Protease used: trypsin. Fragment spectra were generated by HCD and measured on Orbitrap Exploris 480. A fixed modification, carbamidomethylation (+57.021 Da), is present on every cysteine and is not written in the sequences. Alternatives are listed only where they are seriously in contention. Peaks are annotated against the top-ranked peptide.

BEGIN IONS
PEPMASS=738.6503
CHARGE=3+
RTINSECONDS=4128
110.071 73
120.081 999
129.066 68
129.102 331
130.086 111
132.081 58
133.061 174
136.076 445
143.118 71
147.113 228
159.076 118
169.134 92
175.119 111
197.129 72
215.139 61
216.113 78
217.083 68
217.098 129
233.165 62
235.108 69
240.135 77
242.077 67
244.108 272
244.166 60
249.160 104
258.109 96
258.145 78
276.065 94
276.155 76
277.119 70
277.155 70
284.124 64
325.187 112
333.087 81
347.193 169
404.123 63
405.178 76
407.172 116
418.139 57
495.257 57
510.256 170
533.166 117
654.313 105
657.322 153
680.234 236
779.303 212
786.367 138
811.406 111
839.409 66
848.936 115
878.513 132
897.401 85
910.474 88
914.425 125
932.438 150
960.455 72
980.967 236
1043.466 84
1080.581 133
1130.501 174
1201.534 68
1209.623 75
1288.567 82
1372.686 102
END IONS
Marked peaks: 147.113 y(1); 276.155 y(2); 347.193 y(3); 510.256 y(4); 657.322 y(5); 786.367 y(6); 914.425 y(7); 1043.466 y(8); 1130.501 y(9); 1201.534 y(10); 1288.567 y(11); 276.065 b(2); 333.087 b(3); 404.123 b(4); 533.166 b(5); 680.234 b(6); 779.303 b(7); 129.102 y(1)-H2O; 130.086 y(1)-NH3; 258.145 y(2)-H2O; 897.401 y(7)-NH3; 129.066 GA internal; 159.076 SA internal; 217.083 SE internal; 217.098 FS-H2O internal; 235.108 FS internal; 258.109 EQ internal; 277.119 EF internal; 405.178 QEF internal; 418.139 CGAE internal; 120.081 Imm-F; 136.076 Imm-Y
Match: DCGAEFVFSASEQEFYAEK
Match probability: 0.99
Could also be: none
Modifications: only the fixed ones; Formula: C98H136N22O35S; Monoisotopic mass: 2212.9259 Da; Bond coverage: 17 of 18; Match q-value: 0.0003; Order taken from the database: D1-C2